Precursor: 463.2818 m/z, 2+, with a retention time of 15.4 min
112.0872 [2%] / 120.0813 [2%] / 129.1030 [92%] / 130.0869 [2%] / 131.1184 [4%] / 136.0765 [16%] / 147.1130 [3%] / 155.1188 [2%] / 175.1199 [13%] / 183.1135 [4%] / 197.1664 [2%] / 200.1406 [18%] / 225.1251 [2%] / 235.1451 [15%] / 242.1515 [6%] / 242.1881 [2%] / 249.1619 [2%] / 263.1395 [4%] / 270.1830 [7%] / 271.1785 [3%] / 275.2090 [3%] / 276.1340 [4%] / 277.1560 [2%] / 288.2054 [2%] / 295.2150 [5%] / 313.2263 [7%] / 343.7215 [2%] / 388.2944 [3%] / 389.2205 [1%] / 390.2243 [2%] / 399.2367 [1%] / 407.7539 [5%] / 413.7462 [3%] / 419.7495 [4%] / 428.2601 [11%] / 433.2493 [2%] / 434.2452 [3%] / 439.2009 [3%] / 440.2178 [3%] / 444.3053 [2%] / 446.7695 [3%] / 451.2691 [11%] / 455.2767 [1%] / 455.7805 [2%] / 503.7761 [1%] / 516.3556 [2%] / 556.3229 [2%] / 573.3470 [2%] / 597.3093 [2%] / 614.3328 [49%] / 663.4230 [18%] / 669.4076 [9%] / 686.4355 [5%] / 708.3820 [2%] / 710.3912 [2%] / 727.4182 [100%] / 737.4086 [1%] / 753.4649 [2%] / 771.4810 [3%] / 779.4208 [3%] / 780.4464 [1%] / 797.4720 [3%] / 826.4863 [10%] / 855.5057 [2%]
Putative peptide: VYFQLKK
Conf.: secure
Molecular formula: C46H72N10O10
Calculated monoisotopic mass: 924.5433 Da
Error: +6.2 ppm
Matched intensity: 35%
Bonds covered: 6 of 6
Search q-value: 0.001
From protein: CoA binding domain protein (DEACI_1961, A0A8S0Y2W5)
Taxon: Acididesulfobacillus acetoxydans
Precursor neutral mass: 924.549 Da
Residues whose order the peaks leave open: none
What each peak is:
ion	m/z
y1-H2O+	129.1030
y5+	663.4230
Imm-Y	136.0765
a2+	235.1451
y6+	826.4863
b2+	263.1395
y3+	388.2944
y1+	147.1130
y2+	275.2090
y6++	413.7462
Imm-F	120.0813
b6++	390.2243
y4+	516.3556
y1-NH3+	130.0869
Further peaks fit a co-eluting peptide: AKLYYLR (2+), giving y1+ 175.1199, b2+ 200.1406, y2+ 288.2054, b3+ 313.2263, y3+ 451.2691, y4+ 614.3328, y5+ 727.4182

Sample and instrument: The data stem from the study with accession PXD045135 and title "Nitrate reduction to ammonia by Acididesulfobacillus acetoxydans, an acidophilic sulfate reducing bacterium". The biological material was derived from Acididesulfobacillus acetoxydans. The sample: strain: DSM 29876; material: cells; medium: anoxic basal medium with glycerol and yeast extract; time: mid-exponential phase; treatment: nitrate as electron acceptor (20 mM nitrate). Proteins were proteolysed with trypsin. Mass spectrometer Orbitrap Exploris 480, fragmentation HCD.